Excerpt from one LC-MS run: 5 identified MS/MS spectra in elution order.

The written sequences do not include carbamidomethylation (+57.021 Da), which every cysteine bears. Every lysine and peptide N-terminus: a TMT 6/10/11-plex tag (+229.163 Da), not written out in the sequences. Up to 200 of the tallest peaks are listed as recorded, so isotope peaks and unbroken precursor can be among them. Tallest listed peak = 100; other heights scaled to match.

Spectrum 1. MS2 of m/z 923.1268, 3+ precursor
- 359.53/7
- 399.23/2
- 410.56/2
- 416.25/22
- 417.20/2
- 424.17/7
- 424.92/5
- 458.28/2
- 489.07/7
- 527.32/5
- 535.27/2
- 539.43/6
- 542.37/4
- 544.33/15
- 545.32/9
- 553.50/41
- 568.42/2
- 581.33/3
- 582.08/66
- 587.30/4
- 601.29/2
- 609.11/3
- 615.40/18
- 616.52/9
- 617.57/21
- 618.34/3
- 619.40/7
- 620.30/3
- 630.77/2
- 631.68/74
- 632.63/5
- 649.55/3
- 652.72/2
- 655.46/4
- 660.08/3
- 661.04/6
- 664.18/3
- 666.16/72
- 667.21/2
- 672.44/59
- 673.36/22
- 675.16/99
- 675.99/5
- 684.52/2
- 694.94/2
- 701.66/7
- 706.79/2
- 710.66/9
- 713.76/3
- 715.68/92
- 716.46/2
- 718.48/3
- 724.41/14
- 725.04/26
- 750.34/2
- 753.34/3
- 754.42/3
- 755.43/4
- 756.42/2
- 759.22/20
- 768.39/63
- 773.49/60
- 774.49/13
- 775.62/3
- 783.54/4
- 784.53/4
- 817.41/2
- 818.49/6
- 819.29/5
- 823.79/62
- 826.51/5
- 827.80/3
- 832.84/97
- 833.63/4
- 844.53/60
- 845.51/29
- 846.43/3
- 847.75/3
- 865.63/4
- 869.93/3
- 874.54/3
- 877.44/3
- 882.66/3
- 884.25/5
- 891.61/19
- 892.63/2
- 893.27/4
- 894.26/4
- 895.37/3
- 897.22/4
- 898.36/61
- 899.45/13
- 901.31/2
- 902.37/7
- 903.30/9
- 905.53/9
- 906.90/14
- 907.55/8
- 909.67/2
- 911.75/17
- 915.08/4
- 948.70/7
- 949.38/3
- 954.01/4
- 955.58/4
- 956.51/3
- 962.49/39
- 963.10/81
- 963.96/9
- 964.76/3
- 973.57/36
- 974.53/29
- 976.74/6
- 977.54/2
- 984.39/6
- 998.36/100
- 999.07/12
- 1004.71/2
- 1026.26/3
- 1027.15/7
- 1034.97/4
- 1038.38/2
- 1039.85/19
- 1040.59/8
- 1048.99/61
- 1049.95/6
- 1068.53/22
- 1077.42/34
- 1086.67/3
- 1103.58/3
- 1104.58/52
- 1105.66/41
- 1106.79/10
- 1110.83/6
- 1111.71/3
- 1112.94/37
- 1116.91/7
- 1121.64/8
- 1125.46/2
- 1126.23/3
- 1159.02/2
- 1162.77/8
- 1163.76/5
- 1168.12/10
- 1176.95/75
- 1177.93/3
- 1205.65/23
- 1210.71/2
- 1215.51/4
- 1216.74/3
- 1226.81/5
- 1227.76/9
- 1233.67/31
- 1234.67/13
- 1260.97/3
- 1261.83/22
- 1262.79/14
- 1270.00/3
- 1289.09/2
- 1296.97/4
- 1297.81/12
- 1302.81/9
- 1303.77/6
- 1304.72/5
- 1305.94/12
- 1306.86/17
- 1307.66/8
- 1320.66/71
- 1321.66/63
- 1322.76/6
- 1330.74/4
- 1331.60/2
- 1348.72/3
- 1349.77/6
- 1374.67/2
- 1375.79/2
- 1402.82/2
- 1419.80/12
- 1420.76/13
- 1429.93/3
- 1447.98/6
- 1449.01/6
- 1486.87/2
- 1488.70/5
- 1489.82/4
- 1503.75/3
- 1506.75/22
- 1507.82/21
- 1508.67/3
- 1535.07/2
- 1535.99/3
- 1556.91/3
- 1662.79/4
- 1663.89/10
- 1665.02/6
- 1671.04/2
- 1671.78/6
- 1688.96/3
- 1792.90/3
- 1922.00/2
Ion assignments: 416.25 y4+, 544.33 y5+ +Q, 615.40 y6+ +A, 672.44 y7+ +G, 773.49 y8+ +T, 844.53 y9+ +A, 973.57 y10+ +E, 1104.58 y11+ +M, 1233.67 y12+ +E, 617.57 y12++, 1320.66 y13+ +S, 1419.80 y14+ +V, 710.66 y14++, 1506.75 y15+ +S, 1662.79 y17+ +GV, 718.48 b2+ +KM, 1162.77 b6+, 582.08 b6++, 1261.83 b7+ +V, 631.68 b7++, 1348.72 b8+ +S, 675.16 b8++, 724.41 b9++ +V, 768.39 b10++ +S, 1663.89 b11+ +E, 832.84 b11++, 898.36 b12++ +M, 962.49 b13++ +E, 998.36 b14++ +A, 1048.99 b15++ +T, 1077.42 b16++ +G, 1112.94 b17++ +A, 1176.95 b18++ +Q, 755.43 y8-H2O+, 826.51 y9-H2O+, 955.58 y10-H2O+, 1330.74 b8-H2O+, 417.20 y4+ M+1, 616.52 y6+ M+1, 673.36 y7+ M+1, 774.49 y8+ M+1, 845.51 y9+ M+1, 1163.76 b6+ M+1, 1234.67 y12+ M+1, 1262.79 b7+ M+1, 1321.66 y13+ M+1, 1331.60 b8-H2O+ M+1, 1420.76 y14+ M+1, 1507.82 y15+ M+1, 1665.02 b11+ M+1
Hits:
1. KMEEEGVSVSEMEATGAQGPSR: 0.99
Mass error: +0.6 ppm

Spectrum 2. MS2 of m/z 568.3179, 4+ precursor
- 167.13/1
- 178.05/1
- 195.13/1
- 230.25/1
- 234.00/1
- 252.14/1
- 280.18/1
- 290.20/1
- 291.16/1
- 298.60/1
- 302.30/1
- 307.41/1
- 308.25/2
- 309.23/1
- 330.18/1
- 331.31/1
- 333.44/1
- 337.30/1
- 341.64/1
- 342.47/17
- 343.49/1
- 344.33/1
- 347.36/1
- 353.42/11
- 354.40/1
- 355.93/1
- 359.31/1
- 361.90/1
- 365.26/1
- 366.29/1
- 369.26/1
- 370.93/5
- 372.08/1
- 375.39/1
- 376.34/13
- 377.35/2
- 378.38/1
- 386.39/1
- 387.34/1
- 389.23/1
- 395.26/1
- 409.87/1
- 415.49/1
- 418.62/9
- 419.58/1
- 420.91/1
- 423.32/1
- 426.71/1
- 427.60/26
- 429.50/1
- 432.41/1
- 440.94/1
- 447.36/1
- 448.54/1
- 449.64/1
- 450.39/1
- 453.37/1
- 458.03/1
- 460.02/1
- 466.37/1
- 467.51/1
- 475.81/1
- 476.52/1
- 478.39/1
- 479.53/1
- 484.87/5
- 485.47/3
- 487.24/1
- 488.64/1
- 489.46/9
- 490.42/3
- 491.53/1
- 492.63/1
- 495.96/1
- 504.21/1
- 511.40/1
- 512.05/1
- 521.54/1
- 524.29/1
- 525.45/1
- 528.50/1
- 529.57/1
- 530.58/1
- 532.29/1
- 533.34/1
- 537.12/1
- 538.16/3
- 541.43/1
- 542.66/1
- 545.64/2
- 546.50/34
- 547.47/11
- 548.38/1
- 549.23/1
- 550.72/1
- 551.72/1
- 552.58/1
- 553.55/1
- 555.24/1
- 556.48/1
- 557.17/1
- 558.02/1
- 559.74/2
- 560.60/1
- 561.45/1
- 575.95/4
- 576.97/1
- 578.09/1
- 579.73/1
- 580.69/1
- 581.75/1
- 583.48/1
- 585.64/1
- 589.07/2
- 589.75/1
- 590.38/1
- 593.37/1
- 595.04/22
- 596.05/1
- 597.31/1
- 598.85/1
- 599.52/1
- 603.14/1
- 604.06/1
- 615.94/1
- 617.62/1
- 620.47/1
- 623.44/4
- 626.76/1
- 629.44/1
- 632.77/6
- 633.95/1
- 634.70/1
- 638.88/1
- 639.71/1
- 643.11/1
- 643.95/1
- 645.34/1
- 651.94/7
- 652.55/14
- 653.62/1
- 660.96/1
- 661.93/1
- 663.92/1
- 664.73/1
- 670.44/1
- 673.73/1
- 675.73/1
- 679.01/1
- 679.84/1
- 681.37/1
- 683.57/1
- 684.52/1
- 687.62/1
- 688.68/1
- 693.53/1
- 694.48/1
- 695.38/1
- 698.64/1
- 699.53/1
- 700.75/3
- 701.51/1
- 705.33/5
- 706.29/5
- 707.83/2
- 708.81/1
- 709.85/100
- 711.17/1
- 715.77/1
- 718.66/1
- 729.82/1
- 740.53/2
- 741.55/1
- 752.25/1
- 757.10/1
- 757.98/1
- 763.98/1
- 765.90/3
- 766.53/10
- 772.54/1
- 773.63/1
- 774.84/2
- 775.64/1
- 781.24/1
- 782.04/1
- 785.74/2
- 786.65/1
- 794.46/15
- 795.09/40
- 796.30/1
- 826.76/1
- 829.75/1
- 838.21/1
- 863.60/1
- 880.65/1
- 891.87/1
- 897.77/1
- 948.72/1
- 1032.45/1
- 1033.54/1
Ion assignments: 376.34 y1+ +K, 489.46 y2+ +I, 546.50 y3+ +G, 342.47 y4++ +H, 740.53 y5+ +G, 370.93 y5++, 427.60 y6++ +I, 484.87 y7++ +D, 707.83 y11++, 538.16 b7++, 651.94 b9++ +LD, 709.85 b10++ +D, 765.90 b11++ +I, 794.46 b12++ +G, 575.95 b13+++ +H, 377.35 y1+ M+1, 490.42 y2+ M+1, 547.47 y3+ M+1, 741.55 y5+ M+1
Hits:
1. RPLNFGCLDDIGHGIK: 0.99
Mass error: +0.8 ppm

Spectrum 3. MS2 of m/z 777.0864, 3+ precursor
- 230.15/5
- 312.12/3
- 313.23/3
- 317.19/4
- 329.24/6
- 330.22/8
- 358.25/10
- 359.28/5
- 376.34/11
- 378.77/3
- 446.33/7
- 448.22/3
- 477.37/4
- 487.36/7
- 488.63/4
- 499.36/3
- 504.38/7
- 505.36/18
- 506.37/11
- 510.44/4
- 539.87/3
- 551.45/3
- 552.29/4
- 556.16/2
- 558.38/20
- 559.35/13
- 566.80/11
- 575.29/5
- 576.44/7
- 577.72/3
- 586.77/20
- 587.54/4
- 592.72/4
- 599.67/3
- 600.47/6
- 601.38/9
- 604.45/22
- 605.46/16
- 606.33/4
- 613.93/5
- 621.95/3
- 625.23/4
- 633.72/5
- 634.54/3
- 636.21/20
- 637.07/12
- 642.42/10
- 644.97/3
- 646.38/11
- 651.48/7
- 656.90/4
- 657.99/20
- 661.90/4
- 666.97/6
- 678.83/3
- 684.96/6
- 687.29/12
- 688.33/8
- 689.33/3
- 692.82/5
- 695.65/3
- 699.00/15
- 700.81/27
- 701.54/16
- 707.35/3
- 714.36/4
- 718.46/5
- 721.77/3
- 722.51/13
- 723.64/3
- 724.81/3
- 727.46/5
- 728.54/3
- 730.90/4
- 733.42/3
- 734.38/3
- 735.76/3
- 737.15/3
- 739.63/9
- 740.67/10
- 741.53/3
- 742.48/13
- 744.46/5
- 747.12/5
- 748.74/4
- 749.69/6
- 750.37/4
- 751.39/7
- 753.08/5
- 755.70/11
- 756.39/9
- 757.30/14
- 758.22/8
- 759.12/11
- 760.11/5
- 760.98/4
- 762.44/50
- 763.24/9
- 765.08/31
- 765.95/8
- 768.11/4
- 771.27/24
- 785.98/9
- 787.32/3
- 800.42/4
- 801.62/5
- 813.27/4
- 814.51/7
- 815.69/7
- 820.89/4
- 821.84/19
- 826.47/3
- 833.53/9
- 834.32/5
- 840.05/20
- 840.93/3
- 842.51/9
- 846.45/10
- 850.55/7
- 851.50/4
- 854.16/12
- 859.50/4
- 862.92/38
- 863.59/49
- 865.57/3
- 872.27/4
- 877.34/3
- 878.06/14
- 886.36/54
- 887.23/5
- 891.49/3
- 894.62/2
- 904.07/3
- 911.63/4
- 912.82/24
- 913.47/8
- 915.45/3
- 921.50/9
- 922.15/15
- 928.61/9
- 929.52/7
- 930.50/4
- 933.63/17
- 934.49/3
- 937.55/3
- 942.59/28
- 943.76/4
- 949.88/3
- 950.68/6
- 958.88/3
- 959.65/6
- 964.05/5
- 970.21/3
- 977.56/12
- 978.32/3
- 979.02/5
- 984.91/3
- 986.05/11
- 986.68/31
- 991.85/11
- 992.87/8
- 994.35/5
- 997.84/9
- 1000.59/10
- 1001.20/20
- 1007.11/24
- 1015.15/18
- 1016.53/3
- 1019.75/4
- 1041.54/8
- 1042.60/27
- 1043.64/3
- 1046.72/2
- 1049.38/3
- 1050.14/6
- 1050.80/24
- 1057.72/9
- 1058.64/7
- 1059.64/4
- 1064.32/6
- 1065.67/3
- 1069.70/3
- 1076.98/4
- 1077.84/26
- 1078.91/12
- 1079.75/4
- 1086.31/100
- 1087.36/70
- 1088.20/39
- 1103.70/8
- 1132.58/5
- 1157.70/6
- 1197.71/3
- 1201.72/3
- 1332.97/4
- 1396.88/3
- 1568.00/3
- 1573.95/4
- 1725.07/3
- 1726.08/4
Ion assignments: 317.19 y3+ +AAR, 446.33 y4+ +E, 575.29 y5+ +E, 646.38 y6+ +A, 846.45 y8+ +SL, 1103.70 y11+ +GLS, 922.15 y18++, 1015.15 y19++ +W, 487.36 b2+ +AW, 600.47 b3+ +L, 756.39 b4+ +R, 642.42 b10++, 1396.88 b11+ +L, 699.00 b11++, 742.48 b12++ +S, 785.98 b13++ +S, 842.51 b14++ +L, 878.06 b15++ +A, 942.59 b16++ +E, 1007.11 b17++ +E, 1042.60 b18++ +A, 833.53 b14-H2O++, 933.63 y9+ or b16-H2O++, 771.27 prec-H2O+++
Hits:
1. AWLRPTGSQGLSSLAEEAAR: 0.99
Mass error: -0.7 ppm

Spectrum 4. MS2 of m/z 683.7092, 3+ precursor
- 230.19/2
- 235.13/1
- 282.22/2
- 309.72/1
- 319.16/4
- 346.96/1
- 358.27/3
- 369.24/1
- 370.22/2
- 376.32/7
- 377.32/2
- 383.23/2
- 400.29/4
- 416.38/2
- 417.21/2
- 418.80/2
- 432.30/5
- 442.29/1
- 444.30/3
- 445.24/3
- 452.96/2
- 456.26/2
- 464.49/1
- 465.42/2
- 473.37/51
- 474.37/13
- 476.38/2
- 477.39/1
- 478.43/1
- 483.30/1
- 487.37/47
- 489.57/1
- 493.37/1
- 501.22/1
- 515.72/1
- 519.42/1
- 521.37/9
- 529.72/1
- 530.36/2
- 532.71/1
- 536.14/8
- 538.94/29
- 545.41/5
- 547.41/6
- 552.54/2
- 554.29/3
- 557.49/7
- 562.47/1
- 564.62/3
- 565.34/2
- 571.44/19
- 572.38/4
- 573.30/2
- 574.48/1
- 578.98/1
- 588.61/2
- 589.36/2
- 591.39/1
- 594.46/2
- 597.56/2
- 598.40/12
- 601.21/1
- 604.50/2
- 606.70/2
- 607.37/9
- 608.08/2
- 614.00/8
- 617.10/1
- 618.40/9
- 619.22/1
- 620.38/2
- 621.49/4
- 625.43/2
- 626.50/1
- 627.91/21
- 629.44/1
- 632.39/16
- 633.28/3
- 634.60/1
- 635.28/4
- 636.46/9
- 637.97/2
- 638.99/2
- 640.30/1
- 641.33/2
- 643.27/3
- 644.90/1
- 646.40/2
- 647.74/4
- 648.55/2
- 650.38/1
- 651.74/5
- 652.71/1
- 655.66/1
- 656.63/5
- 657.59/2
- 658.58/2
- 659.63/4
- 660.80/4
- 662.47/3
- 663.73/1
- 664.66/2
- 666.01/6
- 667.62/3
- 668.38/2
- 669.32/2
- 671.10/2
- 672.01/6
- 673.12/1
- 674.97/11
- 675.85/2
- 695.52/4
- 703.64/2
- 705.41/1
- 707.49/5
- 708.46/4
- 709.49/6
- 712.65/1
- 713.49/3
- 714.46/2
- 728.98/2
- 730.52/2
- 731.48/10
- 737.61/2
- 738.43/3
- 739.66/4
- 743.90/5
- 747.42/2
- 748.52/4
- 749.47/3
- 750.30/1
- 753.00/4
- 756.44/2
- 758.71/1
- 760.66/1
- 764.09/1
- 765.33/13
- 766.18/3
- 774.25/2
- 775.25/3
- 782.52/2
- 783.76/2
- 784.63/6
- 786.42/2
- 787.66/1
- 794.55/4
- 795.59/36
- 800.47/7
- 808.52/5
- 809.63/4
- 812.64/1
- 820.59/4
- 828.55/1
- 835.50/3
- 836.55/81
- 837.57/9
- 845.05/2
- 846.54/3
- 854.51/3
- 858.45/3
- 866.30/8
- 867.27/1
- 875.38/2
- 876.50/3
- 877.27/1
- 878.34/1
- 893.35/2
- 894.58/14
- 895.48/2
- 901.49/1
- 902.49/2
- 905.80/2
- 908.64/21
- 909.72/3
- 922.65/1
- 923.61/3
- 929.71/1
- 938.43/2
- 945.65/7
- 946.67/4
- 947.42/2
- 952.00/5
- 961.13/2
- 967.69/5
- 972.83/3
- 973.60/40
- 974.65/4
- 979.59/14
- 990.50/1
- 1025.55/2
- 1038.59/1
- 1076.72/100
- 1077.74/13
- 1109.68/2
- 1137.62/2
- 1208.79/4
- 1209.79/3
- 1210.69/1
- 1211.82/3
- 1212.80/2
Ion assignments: 319.16 y3+ +SGR, 432.30 y4+ +L, 545.41 y5+ +L, 632.39 y6+ +S, 795.59 y7+ +Y, 908.64 y8+ +I, 979.59 y9+ +A, 1076.72 y10+ +P, 538.94 y10++, 607.37 y11++ +H, 765.33 y14++ +PFA, 846.54 y15++ +Y, 358.27 b1+ +Q, 521.37 b2+ +Y, 618.40 b3+ +P, 836.55 b5+ +FA, 973.60 b6+ +H, 487.37 b6++, 571.44 b8++ +PA, 627.91 b9++ +I, 709.49 b10++ +Y, 753.00 b11++ +S, 866.30 b13++ +LL, 598.40 y11-H2O++, 619.22 b3+ M+1, 633.28 y6+ M+1, 837.57 b5+ M+1, 974.65 b6+ M+1, 1077.74 y10+ M+1
Hits:
1. QYPFAHPAIYSLLSGR: 0.99
Mass error: +0.6 ppm

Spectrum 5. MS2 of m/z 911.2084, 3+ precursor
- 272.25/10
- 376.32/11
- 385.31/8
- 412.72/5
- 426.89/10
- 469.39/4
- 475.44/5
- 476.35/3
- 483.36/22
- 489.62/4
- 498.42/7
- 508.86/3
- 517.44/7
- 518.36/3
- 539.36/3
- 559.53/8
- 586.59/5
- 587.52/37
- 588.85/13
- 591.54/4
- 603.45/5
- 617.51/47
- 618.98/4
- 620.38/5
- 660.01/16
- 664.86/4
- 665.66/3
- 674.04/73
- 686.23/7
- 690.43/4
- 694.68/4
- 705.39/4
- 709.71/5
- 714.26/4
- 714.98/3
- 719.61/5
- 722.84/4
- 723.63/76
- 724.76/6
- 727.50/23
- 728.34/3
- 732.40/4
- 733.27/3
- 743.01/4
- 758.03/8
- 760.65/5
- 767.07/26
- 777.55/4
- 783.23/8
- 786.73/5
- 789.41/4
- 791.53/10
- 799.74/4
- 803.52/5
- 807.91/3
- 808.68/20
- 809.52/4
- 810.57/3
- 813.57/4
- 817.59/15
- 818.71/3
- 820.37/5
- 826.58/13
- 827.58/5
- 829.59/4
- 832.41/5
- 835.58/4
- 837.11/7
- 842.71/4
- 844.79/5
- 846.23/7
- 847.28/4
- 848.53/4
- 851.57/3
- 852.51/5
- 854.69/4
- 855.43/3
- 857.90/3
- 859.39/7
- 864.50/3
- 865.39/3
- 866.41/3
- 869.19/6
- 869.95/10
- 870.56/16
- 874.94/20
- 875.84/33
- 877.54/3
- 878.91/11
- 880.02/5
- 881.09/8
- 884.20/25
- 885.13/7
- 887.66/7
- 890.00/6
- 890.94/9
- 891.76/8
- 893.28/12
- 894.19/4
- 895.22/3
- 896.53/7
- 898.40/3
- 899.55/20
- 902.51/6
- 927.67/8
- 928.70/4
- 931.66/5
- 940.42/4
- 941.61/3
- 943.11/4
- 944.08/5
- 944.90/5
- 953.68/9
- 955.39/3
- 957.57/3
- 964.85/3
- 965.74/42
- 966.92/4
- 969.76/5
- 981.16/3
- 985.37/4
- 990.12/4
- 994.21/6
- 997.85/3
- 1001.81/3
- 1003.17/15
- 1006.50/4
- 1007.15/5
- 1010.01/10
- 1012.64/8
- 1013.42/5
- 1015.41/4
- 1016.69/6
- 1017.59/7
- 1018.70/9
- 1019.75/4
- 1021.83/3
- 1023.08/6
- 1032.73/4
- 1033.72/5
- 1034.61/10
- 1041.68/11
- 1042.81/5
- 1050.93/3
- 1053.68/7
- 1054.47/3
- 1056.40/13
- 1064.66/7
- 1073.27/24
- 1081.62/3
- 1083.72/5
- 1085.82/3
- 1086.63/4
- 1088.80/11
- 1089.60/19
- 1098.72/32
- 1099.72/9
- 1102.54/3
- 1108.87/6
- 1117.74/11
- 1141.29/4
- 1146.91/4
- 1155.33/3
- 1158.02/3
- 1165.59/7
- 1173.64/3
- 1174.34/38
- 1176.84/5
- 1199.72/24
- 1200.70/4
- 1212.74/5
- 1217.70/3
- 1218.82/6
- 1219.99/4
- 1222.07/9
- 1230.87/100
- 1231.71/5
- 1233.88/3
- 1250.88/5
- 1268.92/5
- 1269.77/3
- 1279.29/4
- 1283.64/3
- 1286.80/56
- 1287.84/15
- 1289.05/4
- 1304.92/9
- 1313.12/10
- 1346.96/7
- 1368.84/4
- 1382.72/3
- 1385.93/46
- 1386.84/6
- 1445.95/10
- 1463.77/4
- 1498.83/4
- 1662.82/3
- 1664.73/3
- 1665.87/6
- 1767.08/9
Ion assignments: 272.25 y2+ +PR, 385.31 y3+ +I, 498.42 y4+ +L, 727.50 y6+ +TQ, 826.58 y7+ +V, 927.67 y8+ +T, 1041.68 y9+ +N, 1098.72 y10+ +G, 1199.72 y11+ +T, 1286.80 y12+ +S, 1385.93 y13+ +V, 1767.08 y17+, 884.20 y17++, 1073.27 y21++, 587.52 b1+ +K, 426.89 b4++ +PPA, 965.74 b5+ +L, 483.36 b5++, 1176.84 b7+ +PN, 588.85 b7++, 1233.88 b8+ +G, 617.51 b8++, 1346.96 b9+ +I, 674.04 b9++, 1445.95 b10+ +V, 723.63 b10++, 767.07 b11++ +S, 817.59 b12++ +T, 953.68 b15++ +GNT, 1003.17 b16++ +V, 1117.74 b18++ +TQ, 1174.34 b19++ +L, 1230.87 b20++ +I, 559.53 a1+, 728.34 y6+ M+1, 827.58 y7+ M+1, 928.70 y8+ M+1, 966.92 b5+ M+1, 1042.81 y9+ M+1, 1099.72 y10+ M+1, 1200.70 y11+ M+1, 1287.84 y12+ M+1, 1386.84 y13+ M+1
Hits:
1. KPPALPNGIVSTGNTVTQLIPR: 0.90
Mass error: -4.7 ppm

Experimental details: The sample under study is from Homo sapiens. The sample: run type: fraction series; strain: Jurkat; material: cells; health: T-cell acute lymphoblastic leukemia cell line; time: 4 hours; tmt channels: vehicle (DMSO) x3, ALV1 1 µM, ALV2 1 µM; fraction: 18. Enzymatic digestion was performed using trypsin. How were the spectra acquired? On Orbitrap Fusion Lumos, using CID. Expect fragment mass errors of up to 0.5 m/z.